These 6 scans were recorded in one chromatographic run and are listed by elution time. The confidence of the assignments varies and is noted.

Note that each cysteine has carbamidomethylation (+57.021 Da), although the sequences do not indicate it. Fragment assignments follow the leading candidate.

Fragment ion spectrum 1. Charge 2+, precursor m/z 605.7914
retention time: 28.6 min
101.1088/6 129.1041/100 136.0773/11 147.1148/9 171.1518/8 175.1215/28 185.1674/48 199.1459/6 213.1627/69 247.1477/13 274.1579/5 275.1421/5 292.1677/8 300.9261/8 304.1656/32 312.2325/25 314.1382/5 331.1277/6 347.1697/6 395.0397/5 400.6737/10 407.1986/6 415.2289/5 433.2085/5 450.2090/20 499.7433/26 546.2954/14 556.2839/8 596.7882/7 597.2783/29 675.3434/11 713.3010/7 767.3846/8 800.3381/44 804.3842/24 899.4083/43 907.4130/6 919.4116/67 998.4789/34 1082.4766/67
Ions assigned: no ion series assigned
Suggested sequence: none found

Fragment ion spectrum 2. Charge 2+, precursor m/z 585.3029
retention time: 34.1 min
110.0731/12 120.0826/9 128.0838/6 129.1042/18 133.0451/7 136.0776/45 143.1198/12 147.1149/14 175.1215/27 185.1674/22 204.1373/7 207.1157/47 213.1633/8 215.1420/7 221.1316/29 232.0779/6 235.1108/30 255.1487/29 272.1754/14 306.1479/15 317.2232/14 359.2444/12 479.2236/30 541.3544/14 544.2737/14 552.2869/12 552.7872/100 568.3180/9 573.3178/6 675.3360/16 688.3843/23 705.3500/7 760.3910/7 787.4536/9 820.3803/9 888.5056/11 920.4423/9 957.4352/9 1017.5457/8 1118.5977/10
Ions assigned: no ion series assigned
Suggested sequence: no peptide assigned

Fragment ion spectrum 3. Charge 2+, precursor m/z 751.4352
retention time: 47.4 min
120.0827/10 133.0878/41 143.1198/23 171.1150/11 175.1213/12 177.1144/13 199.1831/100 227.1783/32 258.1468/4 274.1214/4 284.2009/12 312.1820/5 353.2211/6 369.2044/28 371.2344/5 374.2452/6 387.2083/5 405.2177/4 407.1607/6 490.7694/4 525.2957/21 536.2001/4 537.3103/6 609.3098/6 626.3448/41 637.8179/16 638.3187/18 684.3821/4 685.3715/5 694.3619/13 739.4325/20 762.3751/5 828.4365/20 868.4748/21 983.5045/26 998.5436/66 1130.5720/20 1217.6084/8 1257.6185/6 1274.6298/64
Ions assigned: no ion series assigned
Suggested sequence: unassigned

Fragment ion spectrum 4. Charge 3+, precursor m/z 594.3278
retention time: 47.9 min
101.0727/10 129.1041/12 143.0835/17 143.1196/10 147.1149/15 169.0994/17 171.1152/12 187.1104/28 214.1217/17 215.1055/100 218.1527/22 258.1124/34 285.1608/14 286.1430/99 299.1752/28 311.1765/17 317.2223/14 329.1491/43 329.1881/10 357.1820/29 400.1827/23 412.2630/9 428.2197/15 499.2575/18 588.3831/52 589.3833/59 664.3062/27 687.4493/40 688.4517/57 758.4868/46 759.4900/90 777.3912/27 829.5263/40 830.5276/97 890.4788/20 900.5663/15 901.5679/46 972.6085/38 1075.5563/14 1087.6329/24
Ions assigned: no ion series assigned
Suggested sequence: unidentified

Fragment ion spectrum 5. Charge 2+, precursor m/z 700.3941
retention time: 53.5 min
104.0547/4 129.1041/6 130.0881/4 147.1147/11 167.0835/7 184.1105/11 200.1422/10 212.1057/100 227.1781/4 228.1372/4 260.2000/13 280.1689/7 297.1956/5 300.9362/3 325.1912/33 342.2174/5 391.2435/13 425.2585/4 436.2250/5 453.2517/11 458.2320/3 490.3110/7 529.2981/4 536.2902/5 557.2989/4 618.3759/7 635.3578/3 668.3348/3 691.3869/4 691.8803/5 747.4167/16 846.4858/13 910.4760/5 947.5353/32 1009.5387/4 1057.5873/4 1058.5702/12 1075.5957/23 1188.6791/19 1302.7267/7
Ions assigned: no ion series assigned
Suggested sequence: unassigned

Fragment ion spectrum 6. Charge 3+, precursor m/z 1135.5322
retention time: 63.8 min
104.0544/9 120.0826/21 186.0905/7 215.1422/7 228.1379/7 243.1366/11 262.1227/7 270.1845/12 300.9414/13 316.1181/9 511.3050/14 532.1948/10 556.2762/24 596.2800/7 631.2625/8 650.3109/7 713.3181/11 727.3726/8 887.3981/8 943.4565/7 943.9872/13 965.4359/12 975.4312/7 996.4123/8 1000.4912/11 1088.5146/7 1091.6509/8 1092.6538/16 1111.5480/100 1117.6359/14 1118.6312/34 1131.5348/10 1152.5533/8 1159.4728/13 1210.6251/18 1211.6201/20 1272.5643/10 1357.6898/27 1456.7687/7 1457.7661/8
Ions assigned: no ion series assigned
Suggested sequence: unknown

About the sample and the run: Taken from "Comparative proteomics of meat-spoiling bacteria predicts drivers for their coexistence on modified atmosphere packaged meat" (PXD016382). Sample details: material: bacterial cells; medium: meat simulation medium; time: exponential growth phase. The protein sample was treated with trypsin for digestion. Peptides were fragmented with HCD and the spectra were recorded on Q Exactive HF-X.